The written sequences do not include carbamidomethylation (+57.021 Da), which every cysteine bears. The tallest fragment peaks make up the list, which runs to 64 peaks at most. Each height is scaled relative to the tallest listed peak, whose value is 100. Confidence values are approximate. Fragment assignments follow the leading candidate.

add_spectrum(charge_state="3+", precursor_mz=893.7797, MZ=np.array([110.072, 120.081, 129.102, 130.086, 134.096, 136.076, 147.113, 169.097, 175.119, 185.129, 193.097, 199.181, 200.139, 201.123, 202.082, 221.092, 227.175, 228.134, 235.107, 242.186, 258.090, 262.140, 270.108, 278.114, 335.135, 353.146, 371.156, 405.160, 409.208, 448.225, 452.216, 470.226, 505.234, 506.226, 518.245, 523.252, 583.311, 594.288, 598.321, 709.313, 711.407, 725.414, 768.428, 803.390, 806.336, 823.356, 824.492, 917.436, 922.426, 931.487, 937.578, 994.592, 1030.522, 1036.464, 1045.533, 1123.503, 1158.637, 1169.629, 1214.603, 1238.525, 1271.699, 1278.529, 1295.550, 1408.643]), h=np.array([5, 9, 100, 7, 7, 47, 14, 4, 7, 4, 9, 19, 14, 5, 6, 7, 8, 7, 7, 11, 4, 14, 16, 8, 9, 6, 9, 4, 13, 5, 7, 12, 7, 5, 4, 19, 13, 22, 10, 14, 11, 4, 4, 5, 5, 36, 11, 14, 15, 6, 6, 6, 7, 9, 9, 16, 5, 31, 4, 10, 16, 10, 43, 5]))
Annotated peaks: 147.113: y1 +K | 262.140: y2 +D | 409.208: y3 +F | 523.252: y4 +N | 594.288: y5 +A | 709.313: y6 +D | 823.356: y7 +N | 922.426: y8 +V | 1036.464: y9 +N | 1123.503: y10 +S | 1238.525: y11 +D | 1295.550: y12 +G | 1408.643: y13 +I | 227.175: b2 +IL | 725.414: b7 | 824.492: b8 +V | 937.578: b9 +L | 994.592: b10 +G | 1271.699: b12 +YN | 129.102: y1-H2O | 130.086: y1-NH3 | 506.226: y4-NH3 | 806.336: y7-NH3 | 1278.529: y12-NH3 | 199.181: a2 | 193.097: internal GY-CO | 200.139: internal NI-CO | 201.123: internal TV | 202.082: internal SN | 221.092: internal GY | 228.134: internal NI | 242.186: internal LK | 270.108: internal PGD | 278.114: internal YN | 335.135: internal GYN | 371.156: internal PGDT | 470.226: internal PGDTV | 583.311: internal PGDTVL | 120.081: Imm-F | 136.076: Imm-Y
Top candidate: ILKPGDTVLGYNIGDSNVNDANFDK, probability 99%
PTMs: none
Formula: C117H183N31O41
Monoisotopic mass: 2678.3188 Da
Bond coverage: 18 of 24
Residues whose order the peaks leave open: K3-T7, Y11-N12

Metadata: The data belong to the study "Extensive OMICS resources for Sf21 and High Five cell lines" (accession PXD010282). Species listed for the study: Spodoptera frugiperda and Trichoplusia ni. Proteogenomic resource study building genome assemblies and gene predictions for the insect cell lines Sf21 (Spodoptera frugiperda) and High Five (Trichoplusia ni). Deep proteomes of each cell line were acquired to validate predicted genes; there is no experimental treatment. Conditions of this sample: strain: Sf21; material: cells; extract: tryptic peptides, high pH reversed-phase prefractionated; method: MaxQuant Andromeda peak list, HCD FTMS. Enzyme used for proteolysis: trypsin. Processing: isotope clusters collapsed and converted to charge 1; other peaks left as measured.